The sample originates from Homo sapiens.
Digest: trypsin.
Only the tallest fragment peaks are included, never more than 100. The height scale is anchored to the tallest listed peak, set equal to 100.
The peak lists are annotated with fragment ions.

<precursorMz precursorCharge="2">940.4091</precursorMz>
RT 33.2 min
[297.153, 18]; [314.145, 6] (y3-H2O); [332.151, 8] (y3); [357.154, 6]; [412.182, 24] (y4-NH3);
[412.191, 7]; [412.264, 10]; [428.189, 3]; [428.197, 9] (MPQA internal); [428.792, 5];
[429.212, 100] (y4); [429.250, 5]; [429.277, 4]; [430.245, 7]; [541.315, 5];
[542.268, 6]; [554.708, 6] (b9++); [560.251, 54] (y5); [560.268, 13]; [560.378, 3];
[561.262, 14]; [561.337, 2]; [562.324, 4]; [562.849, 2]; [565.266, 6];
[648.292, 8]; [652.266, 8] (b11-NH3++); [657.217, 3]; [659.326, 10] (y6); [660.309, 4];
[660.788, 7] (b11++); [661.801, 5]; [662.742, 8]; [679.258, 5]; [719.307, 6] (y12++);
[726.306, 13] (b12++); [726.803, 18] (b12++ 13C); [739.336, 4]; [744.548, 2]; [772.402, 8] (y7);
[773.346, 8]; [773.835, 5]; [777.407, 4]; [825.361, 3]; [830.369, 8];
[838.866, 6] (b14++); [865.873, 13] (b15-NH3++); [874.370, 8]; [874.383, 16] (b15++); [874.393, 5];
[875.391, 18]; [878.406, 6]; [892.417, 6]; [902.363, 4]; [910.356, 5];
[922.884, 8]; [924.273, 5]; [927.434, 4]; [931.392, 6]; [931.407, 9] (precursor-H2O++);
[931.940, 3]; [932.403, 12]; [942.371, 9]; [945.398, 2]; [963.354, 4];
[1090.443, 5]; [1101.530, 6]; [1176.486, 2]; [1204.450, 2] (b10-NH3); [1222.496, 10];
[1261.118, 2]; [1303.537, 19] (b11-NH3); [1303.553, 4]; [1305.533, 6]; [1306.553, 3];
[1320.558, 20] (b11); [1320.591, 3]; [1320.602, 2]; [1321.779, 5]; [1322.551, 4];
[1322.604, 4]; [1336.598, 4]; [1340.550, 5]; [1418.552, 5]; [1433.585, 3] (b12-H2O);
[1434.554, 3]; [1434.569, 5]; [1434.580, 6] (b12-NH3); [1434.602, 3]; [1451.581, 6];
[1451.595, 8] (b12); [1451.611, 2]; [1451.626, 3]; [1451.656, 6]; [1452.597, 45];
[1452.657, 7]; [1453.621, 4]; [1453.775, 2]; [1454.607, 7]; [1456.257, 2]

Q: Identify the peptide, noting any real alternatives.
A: QEGQVGHY[Phospho]ELVMPQAN 99%

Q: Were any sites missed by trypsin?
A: None present.

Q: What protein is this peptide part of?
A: NF-kappa-B-repressing factor (NKRF, O15226), residues 675 to 690.

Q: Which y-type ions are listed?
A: y3, y4, y5, y6, y7 and y12.